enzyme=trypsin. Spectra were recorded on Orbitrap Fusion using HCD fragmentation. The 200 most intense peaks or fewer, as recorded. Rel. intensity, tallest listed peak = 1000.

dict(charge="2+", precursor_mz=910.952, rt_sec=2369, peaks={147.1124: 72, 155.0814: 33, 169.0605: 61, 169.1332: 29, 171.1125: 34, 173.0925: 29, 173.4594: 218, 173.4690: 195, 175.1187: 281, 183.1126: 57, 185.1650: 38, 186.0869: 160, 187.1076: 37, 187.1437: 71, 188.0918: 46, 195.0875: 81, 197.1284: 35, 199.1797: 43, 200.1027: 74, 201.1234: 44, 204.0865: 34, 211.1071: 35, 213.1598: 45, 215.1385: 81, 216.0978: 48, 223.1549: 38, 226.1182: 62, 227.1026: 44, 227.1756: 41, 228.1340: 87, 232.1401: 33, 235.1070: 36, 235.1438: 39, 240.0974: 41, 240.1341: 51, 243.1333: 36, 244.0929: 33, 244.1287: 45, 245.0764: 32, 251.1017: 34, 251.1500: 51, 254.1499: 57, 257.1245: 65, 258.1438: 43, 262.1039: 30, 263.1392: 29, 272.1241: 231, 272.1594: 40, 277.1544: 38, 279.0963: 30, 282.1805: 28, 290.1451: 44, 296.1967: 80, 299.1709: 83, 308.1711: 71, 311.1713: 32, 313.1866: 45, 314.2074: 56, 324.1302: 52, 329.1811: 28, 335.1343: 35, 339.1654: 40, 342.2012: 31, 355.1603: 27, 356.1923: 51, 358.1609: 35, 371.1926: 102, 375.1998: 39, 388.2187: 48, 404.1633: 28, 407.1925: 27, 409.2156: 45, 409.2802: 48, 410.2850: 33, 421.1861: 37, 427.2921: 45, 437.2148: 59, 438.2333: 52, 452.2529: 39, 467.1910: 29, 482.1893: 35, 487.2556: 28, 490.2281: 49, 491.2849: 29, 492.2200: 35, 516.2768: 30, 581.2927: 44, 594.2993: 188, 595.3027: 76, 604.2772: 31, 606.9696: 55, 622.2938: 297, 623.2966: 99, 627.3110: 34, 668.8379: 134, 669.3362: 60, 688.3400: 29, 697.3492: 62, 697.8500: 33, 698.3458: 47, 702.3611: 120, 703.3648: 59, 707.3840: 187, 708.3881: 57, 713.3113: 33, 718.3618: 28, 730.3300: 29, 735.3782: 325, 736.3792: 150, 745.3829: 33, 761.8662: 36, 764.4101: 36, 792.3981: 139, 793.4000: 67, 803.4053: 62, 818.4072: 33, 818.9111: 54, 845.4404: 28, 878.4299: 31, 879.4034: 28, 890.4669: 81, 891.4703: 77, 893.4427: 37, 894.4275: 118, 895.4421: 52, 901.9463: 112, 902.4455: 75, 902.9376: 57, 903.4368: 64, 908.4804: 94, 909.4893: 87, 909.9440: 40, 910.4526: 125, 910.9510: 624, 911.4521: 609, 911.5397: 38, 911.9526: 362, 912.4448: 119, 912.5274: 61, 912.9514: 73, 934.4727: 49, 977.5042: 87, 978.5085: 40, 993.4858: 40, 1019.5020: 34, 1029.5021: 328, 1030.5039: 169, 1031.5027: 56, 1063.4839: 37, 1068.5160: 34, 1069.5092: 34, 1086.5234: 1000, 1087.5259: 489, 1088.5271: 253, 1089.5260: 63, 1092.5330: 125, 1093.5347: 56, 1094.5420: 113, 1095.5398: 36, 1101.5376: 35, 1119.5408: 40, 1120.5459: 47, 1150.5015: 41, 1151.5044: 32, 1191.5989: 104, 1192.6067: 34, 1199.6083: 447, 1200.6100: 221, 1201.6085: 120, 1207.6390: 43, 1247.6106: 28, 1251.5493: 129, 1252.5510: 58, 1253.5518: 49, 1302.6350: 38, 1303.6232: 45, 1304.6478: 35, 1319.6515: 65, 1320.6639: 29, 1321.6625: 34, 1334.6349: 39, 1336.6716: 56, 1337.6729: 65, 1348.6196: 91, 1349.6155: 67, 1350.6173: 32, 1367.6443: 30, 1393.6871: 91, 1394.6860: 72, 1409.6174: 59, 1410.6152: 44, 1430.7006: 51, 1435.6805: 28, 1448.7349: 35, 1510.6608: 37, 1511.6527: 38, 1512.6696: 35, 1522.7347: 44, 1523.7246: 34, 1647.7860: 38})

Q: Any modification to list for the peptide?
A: No, none.

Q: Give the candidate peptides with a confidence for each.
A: GQLEGHLGPETPLAMDR
Probability correct: 99%
Lower-ranked matches: -

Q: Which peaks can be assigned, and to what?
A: 155.0814 internal GP, 169.0605 b2-NH3, 171.1125 internal LG, 175.1187 y1, 186.0869 b2, 195.0875 internal GH, 215.1385 internal LE-CO, 223.1549 internal HL-CO, 227.1026 internal PE, 243.1333 internal LE, 251.1500 internal HL, 282.1805 internal PLA, 290.1451 y2, 299.1709 b3, 308.1711 internal GHL, 324.1302 internal EGH, 371.1926 internal QLE, 404.1633 y3-NH3, 421.1861 y3, 437.2148 internal LEGH, 492.2200 y4, 594.2993 a6, 595.3027 a6 isotope, 604.2772 b6-H2O, 622.2938 b6, 623.2966 b6 isotope, 668.8379 y12++, 669.3362 y12++ isotope, 688.3400 y13-H2O++, 697.3492 y13++, 697.8500 y13++ isotope, 698.3458 y13++ 2nd isotope, 702.3611 y6, 703.3648 y6 isotope, 707.3840 a7, 708.3881 a7 isotope, 735.3782 b7, 736.3792 b7 isotope, 761.8662 y14++, 792.3981 b8, 793.4000 b8 isotope, 803.4053 y7, 818.4072 y15++, 818.9111 y15++ isotope, 901.9463 p-H2O++, 902.4455 p-H2O++ isotope, 910.9510 p++, 911.4521 p++ isotope, 911.9526 p++ 2nd isotope, 1029.5021 y9, 1030.5039 y9 isotope, 1031.5027 y9 2nd isotope, 1068.5160 y10-H2O, 1086.5234 y10, 1087.5259 y10 isotope, 1088.5271 y10 2nd isotope, 1089.5260 y10 3rd isotope, 1101.5376 b11-H2O, 1119.5408 b11, 1120.5459 b11 isotope, 1199.6083 y11, 1200.6100 y11 isotope, 1201.6085 y11 2nd isotope, 1319.6515 y12-NH3, 1320.6639 y12-NH3 isotope, 1321.6625 y12-NH3 2nd isotope, 1336.6716 y12, 1337.6729 y12 isotope, 1393.6871 y13, 1394.6860 y13 isotope, 1522.7347 y14

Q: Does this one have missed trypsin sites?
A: Count: 0.

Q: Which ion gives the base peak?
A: At m/z 1086.5234: y10, corresponding to the last 10 residues (GPETPLAMDR), charge 1+.

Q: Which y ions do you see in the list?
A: y1, y2, y3, y4, y6, y7, y9, y10, y11, y12, y13, y14 and y15.